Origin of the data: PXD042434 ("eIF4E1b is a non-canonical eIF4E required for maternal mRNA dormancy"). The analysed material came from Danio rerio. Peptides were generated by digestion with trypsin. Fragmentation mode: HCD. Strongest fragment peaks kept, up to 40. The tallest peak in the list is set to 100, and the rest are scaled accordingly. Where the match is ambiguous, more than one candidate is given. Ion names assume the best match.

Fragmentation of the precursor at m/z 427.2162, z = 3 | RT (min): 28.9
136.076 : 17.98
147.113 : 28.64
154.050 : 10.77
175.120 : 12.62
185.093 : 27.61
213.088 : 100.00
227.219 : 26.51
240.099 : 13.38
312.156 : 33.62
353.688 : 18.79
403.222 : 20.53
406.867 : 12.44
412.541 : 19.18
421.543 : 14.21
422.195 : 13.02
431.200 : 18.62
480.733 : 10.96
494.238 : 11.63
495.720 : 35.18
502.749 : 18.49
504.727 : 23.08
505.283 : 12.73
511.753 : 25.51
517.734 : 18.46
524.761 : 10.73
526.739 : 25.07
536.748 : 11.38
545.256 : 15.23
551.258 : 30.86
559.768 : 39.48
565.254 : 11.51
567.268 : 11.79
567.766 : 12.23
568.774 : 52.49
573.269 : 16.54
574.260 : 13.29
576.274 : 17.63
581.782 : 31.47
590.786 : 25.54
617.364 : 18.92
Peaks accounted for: no assignments
Peptide call: no confident match
Precursor neutral mass: 1278.627 Da